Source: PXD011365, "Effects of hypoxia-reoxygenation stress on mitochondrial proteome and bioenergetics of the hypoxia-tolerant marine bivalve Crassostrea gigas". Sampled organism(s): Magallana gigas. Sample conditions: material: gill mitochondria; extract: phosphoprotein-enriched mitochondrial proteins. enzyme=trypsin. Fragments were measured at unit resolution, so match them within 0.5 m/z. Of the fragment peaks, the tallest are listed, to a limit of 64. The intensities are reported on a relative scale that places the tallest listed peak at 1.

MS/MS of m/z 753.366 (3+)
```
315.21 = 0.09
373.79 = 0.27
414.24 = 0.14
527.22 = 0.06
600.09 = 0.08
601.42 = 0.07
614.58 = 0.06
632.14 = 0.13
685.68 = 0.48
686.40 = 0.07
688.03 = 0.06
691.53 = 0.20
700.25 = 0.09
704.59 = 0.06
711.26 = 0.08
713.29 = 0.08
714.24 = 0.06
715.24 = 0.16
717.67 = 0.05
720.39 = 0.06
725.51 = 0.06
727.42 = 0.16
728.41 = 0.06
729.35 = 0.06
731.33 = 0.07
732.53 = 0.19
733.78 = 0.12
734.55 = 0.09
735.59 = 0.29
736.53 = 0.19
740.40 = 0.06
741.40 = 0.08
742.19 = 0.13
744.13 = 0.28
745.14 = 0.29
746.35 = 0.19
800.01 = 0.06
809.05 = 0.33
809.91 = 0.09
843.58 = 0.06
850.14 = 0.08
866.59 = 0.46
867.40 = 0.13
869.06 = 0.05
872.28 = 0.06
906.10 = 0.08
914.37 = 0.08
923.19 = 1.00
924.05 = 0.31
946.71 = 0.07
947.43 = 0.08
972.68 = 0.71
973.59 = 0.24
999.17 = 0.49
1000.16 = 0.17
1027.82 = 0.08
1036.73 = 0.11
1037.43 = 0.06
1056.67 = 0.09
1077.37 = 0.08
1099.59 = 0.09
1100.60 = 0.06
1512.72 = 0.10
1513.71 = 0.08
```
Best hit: DAQVIDLEIRDEDPGSKDDK - good
PTMs: none | Calculated mass: 2257.0710 Da | Intensity explained: 46% | Bonds covered: 10 of 19 | Measured neutral mass: 2257.076 Da | Residues the ladder does not order: L7-E8, I9-D13, P14-D18
What each peak is:
923.19 → y16²⁺
972.68 → y17²⁺
999.17 → b18²⁺
866.59 → y15²⁺
809.05 → y14²⁺
373.79 → y7²⁺
691.53 → y18³⁺
727.42 → a7
715.24 → y19³⁺
414.24 → b4
1036.73 → y18²⁺
1512.72 → b13
1056.67 → b19²⁺
315.21 → b3
1513.71 → b13 13C
688.03 → y12²⁺
800.01 → y14-H2O²⁺
527.22 → b5